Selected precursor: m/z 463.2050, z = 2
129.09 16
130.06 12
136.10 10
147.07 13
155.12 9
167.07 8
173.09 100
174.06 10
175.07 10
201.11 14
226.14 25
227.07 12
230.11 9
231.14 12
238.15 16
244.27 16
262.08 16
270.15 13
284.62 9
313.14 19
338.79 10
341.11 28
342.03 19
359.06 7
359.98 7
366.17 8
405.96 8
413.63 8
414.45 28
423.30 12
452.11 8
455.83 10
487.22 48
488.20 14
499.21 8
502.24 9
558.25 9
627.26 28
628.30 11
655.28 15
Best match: SLS(+79.97)APQDK (high, 85%); alternatively S(+79.97)LSAPQDK (very low, 15%)
The fragments leave the site open.
PTMs: phosphorylation on S3
Formula: C35H61N10O17P
Theoretical neutral mass: 924.3954 Da
Precursor mass error: +0.1 ppm
Explained intensity: 52%
Bond coverage: 5 of 7
Protein match: Receptor-interacting serine/threonine-protein kinase 2 (Ripk2, P58801)
Protein positions: 362-369
Stretches of unproven order: S1-L2, P5-Q6
Ions assigned, taking the likeliest candidate:
129.09 16 y1-H2O
130.06 12 unknown
136.10 10 unknown
147.07 13 y1
155.12 9 unknown
167.07 8 unknown
173.09 100 a2
174.06 10 unknown
175.07 10 unknown
201.11 14 b2
226.14 25 unknown
227.07 12 unknown
230.11 9 unknown
231.14 12 unknown
238.15 16 unknown
244.27 16 unknown
262.08 16 y2
270.15 13 b3-H3PO4
284.62 9 unknown
313.14 19 unknown
338.79 10 unknown
341.11 28 b4-H3PO4
342.03 19 unknown
359.06 7 unknown
359.98 7 unknown
366.17 8 unknown
405.96 8 unknown
413.63 8 unknown
414.45 28 precursor-H3PO4²⁺
423.30 12 unknown
452.11 8 unknown
455.83 10 unknown
487.22 48 y4
488.20 14 y4 isotope
499.21 8 unknown
502.24 9 unknown
558.25 9 y5
627.26 28 y6-H3PO4
628.30 11 y6-H3PO4 isotope
655.28 15 unknown

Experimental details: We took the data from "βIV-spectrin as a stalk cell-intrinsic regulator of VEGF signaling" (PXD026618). This sample is of Mus musculus origin. Sample conditions: material: endothelial cells; extract: phosphopeptide enrichment, TiO2. The instrument was Orbitrap Fusion Lumos. MS2 resolution: low (0.5 m/z tolerance).